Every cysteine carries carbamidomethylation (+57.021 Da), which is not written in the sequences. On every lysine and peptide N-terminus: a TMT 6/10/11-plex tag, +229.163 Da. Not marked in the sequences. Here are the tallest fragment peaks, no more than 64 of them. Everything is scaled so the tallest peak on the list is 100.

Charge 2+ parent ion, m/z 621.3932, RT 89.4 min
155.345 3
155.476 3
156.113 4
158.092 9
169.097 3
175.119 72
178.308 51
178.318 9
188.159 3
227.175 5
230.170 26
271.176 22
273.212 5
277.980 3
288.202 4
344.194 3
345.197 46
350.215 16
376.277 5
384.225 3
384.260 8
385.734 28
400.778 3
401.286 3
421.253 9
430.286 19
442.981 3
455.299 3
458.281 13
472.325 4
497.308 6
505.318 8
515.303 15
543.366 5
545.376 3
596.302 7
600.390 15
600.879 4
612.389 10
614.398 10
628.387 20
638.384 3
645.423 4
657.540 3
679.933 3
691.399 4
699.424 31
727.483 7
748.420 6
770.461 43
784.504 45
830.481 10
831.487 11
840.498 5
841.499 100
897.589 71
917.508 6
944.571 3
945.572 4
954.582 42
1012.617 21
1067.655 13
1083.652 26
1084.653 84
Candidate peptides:
#1 DIGLAAAILR (very strong)
Modifications: only the fixed ones | Monoisotopic mass: 1240.7706 Da | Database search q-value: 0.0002 | Precursor neutral mass: 1240.772 Da | Order not shown by the fragments: none
Assignments:
y1-NH3: 158.09
y1: 175.12
int(IL): 227.18
intact tag: 230.17
y2-NH3: 271.18
y2: 288.20
b1: 345.20
y3-NH3: 384.26
y3: 401.29
a2: 430.29
y4-NH3: 455.30
b2: 458.28
y4: 472.33
b3: 515.30
y5: 543.37
a4: 600.39
precursor-H2O++: 612.39
y6: 614.40
b4: 628.39
b5: 699.42
y7: 727.48
b6: 770.46
y8: 784.50
b7: 841.50
y9: 897.59
b8: 954.58

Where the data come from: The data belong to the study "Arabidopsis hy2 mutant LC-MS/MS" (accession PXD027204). Species: Arabidopsis thaliana. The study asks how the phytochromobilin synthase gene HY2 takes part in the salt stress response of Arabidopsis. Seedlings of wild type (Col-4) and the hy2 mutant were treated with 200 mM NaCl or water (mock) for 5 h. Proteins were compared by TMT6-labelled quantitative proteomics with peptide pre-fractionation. Seedlings lysed in urea/SDS buffer, FASP digestion, TMT6 labelling, offline pre-fractionation on Ultimate 3000, nano-LC-MS/MS on Orbitrap Fusion Lumos with EASY-nLC; Proteome Discoverer 2.1 and Scaffold Q+. The sample: strain: Col-4; material: seedlings; genotype: wild type; medium: half-strength Murashige and Skoog, 1% sucrose, agar; fraction: 5. Protease: trypsin. Instrument: Orbitrap Fusion Lumos (fragmentation by HCD).